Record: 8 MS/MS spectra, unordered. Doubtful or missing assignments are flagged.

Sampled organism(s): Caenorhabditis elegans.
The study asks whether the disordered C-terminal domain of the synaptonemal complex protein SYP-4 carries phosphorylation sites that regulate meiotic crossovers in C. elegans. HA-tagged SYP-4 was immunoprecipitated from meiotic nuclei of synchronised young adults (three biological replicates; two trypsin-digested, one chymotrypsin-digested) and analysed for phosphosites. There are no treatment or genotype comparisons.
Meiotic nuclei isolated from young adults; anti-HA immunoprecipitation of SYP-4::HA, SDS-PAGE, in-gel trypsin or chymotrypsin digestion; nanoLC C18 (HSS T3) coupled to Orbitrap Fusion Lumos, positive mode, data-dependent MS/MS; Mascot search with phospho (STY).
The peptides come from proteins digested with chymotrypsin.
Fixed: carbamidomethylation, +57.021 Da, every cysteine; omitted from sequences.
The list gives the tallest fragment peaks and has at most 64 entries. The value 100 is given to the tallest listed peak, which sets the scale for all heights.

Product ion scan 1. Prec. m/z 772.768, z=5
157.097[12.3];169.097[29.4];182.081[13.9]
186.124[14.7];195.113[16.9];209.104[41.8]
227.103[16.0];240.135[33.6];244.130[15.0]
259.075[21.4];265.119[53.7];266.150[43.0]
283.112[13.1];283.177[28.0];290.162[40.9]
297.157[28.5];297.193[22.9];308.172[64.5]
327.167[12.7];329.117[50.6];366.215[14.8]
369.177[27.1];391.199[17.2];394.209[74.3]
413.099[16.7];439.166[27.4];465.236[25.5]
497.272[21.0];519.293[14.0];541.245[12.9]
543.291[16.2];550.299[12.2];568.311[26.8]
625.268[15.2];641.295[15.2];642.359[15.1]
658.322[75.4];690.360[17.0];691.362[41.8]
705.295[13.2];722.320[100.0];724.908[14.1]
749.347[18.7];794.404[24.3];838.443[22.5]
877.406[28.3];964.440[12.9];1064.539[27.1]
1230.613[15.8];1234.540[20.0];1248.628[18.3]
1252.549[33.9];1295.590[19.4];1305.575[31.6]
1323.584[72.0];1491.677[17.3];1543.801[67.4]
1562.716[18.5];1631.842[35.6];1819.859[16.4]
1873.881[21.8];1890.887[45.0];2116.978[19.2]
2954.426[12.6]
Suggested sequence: KDFKDDGASSGGSAPAAEKAPEPAKPAASSQPSPPAQM(+15.99)Y
Est. probability: 90%
Annotation: y1 182.08, b2-17 227.10, internal-APA 240.14, b2 244.13, y2-64 265.12, internal-PPA 266.15, internal-PAQ 297.16, internal-KAP 297.19, internal-SAPA 327.17, y2 329.12, internal-PAAE 369.18, b3 391.20, internal-PPAQ 394.21, y3-18 439.17, internal-PAAEK 497.27, b4 519.29, internal-PPAQM(+15.99) 541.25, internal-PAAEKA 568.31, y5 625.27, y6-64 658.32, y6-17 705.30, y6 722.32, b6 749.35, b8 877.41, b9 964.44, b13-18 1234.54, b13 1252.55, a14 1295.59, b14-18 1305.58, b14 1323.58, b16 1491.68, b17 1562.72, b19 1819.86, b20 1890.89, b22 2116.98, b31 2954.43

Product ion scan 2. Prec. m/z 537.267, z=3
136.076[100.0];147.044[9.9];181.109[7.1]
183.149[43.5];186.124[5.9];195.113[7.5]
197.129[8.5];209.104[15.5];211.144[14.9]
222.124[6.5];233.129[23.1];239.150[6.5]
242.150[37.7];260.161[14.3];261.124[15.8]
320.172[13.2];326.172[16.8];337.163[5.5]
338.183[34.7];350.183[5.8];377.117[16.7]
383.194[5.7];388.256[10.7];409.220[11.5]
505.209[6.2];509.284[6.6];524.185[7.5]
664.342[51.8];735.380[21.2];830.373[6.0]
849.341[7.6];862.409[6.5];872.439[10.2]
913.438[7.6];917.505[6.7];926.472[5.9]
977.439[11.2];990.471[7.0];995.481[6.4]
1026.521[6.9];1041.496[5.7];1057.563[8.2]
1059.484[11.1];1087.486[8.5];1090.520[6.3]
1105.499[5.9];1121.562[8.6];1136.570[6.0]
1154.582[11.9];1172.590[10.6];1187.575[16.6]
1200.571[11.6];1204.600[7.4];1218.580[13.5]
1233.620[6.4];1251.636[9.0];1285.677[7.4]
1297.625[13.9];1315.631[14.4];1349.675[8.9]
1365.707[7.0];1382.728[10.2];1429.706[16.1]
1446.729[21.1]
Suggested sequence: YPLDGM(+15.99)GKDTQKQL
Est. probability: 90%
Annotation: imm Y 136.08, a2 233.13, y2-18 242.15, y2 260.16, b2 261.12, internal-PLD 326.17, internal-PLDG 383.19, y3 388.26, y8 917.51, y10-64 1057.56, y10 1121.56, y11-64 1172.59, y11-18 1218.58, y12-64 1285.68, y12 1349.68, y13-64 1382.73, y13-17 1429.71, y13 1446.73

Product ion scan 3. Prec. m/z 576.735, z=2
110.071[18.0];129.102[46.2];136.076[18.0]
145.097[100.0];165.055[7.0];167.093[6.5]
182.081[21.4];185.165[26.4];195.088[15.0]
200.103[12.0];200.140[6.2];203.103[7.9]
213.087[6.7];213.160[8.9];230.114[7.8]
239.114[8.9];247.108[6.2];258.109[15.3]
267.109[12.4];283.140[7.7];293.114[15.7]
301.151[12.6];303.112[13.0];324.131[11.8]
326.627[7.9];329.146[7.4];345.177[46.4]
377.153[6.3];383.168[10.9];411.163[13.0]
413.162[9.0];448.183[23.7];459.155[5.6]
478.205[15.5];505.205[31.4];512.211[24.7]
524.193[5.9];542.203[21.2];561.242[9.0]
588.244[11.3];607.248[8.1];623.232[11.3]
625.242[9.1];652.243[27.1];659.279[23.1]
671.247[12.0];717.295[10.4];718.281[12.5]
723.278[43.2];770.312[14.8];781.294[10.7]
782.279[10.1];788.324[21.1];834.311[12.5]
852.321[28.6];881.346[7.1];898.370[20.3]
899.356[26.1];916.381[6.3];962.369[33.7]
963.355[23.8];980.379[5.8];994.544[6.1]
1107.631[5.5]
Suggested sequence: TAQEAM(+15.99)GHEY
Est. probability: 99%
Annotation: imm H 110.07, imm Y 136.08, a2 145.10, internal-GH-28 167.09, y1 182.08, internal-GH 195.09, internal-AQ 200.10, internal-QE-28 230.11, internal-HE-28 239.11, internal-QE 258.11, internal-HE 267.11, b3-18 283.14, y2-18 293.11, b3 301.15, internal-GHE 324.13, y5(2+) 326.63, internal-AQE 329.15, internal-AM(+15.99)GH 413.16, y3 448.18, y4 505.21, y5-64 588.24, y5 652.24, y6-64 659.28, y6 723.28, y7-64 788.32, y7-18 834.31, y7 852.32, y8-64 916.38, y8-18 962.37, y8-17 963.36, y8 980.38

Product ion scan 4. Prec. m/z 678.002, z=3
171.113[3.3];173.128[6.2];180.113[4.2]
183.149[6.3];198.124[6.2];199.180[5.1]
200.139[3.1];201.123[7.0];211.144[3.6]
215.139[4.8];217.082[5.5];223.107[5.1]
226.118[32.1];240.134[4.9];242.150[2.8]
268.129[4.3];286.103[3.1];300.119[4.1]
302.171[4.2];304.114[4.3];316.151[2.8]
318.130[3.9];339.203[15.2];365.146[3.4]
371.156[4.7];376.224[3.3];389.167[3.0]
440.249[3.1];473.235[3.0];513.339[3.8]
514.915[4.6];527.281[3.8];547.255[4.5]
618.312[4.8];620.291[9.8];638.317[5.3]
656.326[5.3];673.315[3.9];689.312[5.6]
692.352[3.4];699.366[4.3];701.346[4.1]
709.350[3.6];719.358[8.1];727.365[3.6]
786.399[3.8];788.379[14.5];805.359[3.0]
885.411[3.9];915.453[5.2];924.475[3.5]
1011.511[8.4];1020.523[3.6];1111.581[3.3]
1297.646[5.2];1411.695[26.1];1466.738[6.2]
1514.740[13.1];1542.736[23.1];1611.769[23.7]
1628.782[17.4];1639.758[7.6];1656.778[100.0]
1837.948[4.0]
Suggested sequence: SREKELGDRPENMNPLF
Est. probability: 90%
Annotation: y3 376.22, b9-18(2+) 527.28, b8 915.45, b11 1297.65, b12 1411.70, a13 1514.74, b13 1542.74, a14 1628.78, b14-17 1639.76, b14 1656.78

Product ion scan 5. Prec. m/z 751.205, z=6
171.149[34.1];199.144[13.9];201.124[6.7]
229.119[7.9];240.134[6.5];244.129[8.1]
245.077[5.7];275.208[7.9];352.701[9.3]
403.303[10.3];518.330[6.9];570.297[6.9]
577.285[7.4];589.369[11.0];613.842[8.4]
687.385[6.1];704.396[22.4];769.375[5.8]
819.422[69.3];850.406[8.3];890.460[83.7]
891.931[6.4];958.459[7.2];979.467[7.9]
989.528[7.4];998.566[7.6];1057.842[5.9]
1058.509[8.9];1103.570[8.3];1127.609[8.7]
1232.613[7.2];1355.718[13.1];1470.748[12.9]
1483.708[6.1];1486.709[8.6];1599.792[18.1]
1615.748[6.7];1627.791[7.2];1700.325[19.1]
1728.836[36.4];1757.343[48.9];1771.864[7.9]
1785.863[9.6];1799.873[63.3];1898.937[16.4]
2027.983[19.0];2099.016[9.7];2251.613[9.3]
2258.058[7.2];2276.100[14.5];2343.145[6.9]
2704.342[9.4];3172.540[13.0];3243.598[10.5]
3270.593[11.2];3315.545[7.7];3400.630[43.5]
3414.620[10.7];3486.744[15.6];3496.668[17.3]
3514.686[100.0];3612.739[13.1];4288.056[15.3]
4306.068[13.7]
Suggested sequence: unknown

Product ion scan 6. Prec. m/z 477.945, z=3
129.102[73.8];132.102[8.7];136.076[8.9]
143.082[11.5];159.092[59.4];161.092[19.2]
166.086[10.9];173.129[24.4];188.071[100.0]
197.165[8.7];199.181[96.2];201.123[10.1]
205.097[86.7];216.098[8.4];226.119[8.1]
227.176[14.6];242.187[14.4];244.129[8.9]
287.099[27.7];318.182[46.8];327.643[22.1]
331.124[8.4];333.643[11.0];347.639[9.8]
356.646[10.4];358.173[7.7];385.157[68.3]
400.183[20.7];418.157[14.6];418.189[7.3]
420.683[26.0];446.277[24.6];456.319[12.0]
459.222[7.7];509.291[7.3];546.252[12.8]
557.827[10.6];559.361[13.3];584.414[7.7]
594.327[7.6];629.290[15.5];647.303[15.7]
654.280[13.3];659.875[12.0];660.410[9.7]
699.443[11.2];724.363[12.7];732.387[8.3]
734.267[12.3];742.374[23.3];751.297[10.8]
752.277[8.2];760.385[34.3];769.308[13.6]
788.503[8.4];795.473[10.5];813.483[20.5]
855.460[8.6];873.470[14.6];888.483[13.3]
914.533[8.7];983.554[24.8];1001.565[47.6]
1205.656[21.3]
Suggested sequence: ILSTNDKTIKLW
Est. probability: 99%
Annotation: imm W 159.09, a2 199.18, y1 205.10, b2 227.18, y2 318.18, internal-TND 331.12, internal-NDK 358.17, internal-STND 418.16, y3 446.28, internal-TIKL 456.32, internal-TNDK 459.22, y8(2+) 509.29, b10(2+) 557.83, y4 559.36, y10-18(2+) 594.33, y11(2+) 659.88, y5 660.41, y6 788.50, b8-18 855.46, b8 873.47, y10 1205.66

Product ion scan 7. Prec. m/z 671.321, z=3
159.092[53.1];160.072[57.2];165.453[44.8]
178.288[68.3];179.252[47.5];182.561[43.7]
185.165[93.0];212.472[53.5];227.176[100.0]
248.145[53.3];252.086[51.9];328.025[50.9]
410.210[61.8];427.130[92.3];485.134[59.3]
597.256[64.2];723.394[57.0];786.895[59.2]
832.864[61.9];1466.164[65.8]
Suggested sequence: unknown

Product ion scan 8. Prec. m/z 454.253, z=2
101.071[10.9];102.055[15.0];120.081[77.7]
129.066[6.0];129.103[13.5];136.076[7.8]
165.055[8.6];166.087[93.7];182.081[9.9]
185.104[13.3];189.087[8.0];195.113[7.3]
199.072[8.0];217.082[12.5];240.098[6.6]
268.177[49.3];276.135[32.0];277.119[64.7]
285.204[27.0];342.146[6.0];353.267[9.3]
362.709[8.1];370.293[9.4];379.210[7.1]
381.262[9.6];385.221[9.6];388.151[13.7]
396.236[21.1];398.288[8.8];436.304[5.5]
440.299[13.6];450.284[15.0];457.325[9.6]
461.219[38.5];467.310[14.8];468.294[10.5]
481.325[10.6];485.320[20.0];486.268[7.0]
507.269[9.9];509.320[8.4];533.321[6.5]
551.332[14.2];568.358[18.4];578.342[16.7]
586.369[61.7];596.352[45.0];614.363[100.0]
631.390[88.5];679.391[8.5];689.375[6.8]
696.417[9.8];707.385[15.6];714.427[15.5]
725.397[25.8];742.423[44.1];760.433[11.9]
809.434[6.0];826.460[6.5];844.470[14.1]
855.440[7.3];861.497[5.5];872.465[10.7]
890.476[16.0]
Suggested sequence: KRISEQF
Est. probability: 90%
Annotation: imm Q 101.07, imm E 102.06, imm F 120.08, y1 166.09, internal-SE-28 189.09, internal-SE-18 199.07, internal-SE 217.08, b2-17 268.18, y2-18 276.14, y2-17 277.12, b2 285.20, b6-18(2+) 362.71, a3 370.29, b3-17 381.26, b3 398.29, a4 457.33, b4-18 467.31, b4-17 468.29, b4 485.32, internal-RISE 486.27, a5 586.37, b5-18 596.35, b5 614.36, a6 714.43, b6-17 725.40, b6 742.42